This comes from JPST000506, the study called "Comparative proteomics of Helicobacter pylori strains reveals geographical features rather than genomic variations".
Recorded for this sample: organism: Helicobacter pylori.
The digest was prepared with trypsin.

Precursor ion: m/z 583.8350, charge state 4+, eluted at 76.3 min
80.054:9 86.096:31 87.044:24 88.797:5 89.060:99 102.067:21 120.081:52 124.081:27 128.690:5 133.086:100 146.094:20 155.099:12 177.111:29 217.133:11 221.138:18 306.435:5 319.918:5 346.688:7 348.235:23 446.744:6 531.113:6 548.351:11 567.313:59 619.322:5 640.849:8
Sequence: [iTRAQ4plex]-K[iTRAQ4plex]C[Carbamidomethyl]DISLQFFLPFSLGK[iTRAQ4plex], fairly high
Mods: an iTRAQ 4-plex tag on the N-terminus, an iTRAQ 4-plex tag on K1, carbamidomethylation on C2 and an iTRAQ 4-plex tag on K16 | Theoretical neutral mass: 2331.3026 Da | Error: +3.5 ppm | Intensity explained: 33% | Cleavages seen: 6 of 15 | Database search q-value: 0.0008 | Order not fixed by the main ion series: K1-D3, I4-S5, L6-Q7, F9-F12, S13-L14, G15-K16
Annotated peaks:
80.054 9 none
86.096 31 imm. L/I
87.044 24 none
88.797 5 none
89.060 99 none
102.067 21 none
120.081 52 imm. F
124.081 27 none
128.690 5 none
133.086 100 none
146.094 20 none
155.099 12 none
177.111 29 none
217.133 11 none
221.138 18 none
306.435 5 none
319.918 5 none
346.688 7 b3++
348.235 23 y2
446.744 6 b5++
531.113 6 none
548.351 11 y4
567.313 59 b7++
619.322 5 none
640.849 8 b8++